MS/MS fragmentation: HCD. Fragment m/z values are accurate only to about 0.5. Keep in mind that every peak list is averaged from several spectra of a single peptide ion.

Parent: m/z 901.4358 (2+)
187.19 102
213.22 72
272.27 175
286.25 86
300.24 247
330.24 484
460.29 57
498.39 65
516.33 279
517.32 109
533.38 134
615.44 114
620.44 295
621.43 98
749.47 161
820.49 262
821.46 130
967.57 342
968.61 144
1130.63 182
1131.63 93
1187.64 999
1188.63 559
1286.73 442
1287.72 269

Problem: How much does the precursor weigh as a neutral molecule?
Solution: M = (m/z − 1.00728) × 2 = 1800.857 Da.

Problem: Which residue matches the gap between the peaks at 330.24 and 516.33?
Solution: A difference of 186.09 is observed; it matches tryptophan (W), residue mass 186.08.

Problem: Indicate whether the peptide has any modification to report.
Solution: No reportable modification.

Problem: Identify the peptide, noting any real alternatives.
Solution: SELWVGYFAESGDLTK
Confidence in the match: confident

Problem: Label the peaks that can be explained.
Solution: b3 330.24 | b4-H2O 498.39 | b4 516.33 | b4 13C 517.32 | y5 533.38 | b5 615.44 | y6 620.44 | y6 13C 621.43 | y7 749.47 | y8 820.49 | y8 13C 821.46 | y9 967.57 | y9 13C 968.61 | y10 1130.63 | y10 13C 1131.63 | y11 1187.64 | y11 13C 1188.63 | y12 1286.73 | y12 13C 1287.72

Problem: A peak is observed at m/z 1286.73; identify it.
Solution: The m/z 1286.73 peak is y12, meaning the last 12 residues (VGYFAESGDLTK), charge 1+.

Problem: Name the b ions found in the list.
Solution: b3, b4 and b5.

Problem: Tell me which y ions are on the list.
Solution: y5, y6, y7, y8, y9, y10, y11 and y12.

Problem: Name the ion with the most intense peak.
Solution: At m/z 1187.64: y11, corresponding to the last 11 residues (GYFAESGDLTK), charge 1+.